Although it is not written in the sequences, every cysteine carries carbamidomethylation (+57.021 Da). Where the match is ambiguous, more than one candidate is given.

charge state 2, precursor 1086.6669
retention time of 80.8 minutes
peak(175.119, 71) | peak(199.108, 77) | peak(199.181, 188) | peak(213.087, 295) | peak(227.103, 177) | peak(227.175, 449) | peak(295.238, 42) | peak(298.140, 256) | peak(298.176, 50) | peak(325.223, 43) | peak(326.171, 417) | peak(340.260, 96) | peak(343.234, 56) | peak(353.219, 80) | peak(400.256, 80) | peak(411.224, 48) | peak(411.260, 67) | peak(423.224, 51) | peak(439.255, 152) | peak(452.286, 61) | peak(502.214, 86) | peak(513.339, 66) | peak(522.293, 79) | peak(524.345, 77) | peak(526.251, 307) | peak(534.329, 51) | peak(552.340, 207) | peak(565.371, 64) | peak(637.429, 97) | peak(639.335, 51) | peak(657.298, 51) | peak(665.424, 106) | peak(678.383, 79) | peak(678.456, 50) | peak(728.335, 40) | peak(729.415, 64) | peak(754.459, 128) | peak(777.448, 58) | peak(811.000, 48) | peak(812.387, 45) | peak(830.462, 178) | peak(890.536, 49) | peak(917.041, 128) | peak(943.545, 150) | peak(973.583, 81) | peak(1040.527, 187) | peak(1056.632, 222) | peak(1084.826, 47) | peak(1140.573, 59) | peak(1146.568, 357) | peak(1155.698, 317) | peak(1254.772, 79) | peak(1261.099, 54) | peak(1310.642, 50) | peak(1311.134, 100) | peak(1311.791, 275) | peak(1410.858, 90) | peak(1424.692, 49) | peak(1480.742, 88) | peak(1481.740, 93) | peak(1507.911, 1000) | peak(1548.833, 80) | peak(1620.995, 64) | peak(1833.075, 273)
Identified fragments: 199.181: a(2), 213.087: PD internal, 227.175: b(2), 325.223: y(3)-H2O, 326.171: LPD internal, 340.260: b(3), 343.234: y(3), 353.219: PVGV internal, 400.256: y(4), 423.224: PDLP internal, 439.255: LLPD internal, 452.286: PVGVV internal, 513.339: y(5), 522.293: PDLPV internal, 524.345: a(5), 534.329: b(5)-H2O, 552.340: b(5), 565.371: PVGVVL internal, 637.429: a(6), 665.424: b(6), 729.415: y(7), 754.459: y(15)++, 811.000: y(16)++, 830.462: y(8), 917.041: y(18)++, 943.545: y(9), 973.583: y(19)++, 1056.632: y(10), 1155.698: y(11), 1254.772: y(12), 1311.791: y(13), 1410.858: y(14), 1507.911: y(15), 1620.995: y(16), 1833.075: y(18)
Top candidate: LLLPDLPVGVVLITSELGPVK
ID confidence: firm
Mods: none
Calculated monoisotopic mass: 2171.3181 Da
Precursor error: +0.5 ppm
Explained intensity: 68%
Cleavages seen: 15 of 20
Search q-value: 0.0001
Protein match: tRNA pseudouridine synthase B (truB, P74696)
Location: 253-273
Taxon: Synechocystis sp.
Measured neutral mass: 2171.319 Da

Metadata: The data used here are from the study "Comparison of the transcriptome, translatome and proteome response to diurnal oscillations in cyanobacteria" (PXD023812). Sample source (organism): Synechocystis sp. PCC 6803 substr. GT-I. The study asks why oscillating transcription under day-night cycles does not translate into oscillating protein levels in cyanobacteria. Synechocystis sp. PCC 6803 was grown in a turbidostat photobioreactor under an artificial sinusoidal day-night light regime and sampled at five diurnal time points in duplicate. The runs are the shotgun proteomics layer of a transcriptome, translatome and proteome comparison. Experimental condition: strain: PCC 6803 substrain GT-I; material: cells; medium: BG-11; setting: turbidostat photobioreactor, artificial day-night light regime, 7% CO2. Proteolytic enzyme: trypsin. Fragmentation by HCD; spectra measured on Q Exactive HF.